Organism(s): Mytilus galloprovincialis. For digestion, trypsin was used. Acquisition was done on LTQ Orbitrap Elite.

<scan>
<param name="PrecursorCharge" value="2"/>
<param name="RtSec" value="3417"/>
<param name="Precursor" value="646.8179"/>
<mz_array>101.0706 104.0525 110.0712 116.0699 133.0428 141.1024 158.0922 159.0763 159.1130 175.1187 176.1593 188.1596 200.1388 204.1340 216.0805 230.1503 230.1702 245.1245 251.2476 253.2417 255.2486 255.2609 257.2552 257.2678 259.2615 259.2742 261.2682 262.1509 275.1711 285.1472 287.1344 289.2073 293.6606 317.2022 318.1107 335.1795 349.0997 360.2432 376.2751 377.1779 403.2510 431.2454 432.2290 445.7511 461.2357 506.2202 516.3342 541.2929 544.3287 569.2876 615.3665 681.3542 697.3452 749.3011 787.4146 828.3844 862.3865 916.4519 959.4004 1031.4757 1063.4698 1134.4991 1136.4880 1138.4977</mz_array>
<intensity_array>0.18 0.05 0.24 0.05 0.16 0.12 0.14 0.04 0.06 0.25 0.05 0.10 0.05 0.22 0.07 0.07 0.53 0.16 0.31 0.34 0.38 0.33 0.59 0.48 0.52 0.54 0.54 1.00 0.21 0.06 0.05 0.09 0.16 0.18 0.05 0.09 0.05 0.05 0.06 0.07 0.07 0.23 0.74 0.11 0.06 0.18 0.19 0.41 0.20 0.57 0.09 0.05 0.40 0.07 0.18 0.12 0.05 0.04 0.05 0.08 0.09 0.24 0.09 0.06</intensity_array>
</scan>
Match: (tmt)-SNLAGDEDSR
Confidence: near certain
Chemical formula: C48[13C]4H86N15[15N]O22; Monoisotopic mass: 1291.6207 Da; Precursor mass error: +0.4 ppm; Bonds covered: 8 of 9; From protein: Low-density lipoprotein receptor-related protein 4 (MGAL_10B001172, A0A8B6GDJ8); Location: 180-189; Organism: Mytilus galloprovincialis; Precursor neutral mass: 1291.621 Da
Interpreted peaks: [(175.1187, "y1"), (262.1509, "y2"), (377.1779, "y3"), (506.2202, "y4"), (749.3011, "y7"), (862.3865, "y8"), (317.2022, "b1"), (431.2454, "b2"), (544.3287, "b3"), (615.3665, "b4"), (787.4146, "b6"), (916.4519, "b7"), (1031.4757, "b8"), (158.0922, "y1-NH3"), (245.1245, "y2-NH3"), (959.4004, "y9-NH3"), (289.2073, "a1"), (403.2510, "a2"), (516.3342, "a3"), (230.1702, "intact tag")]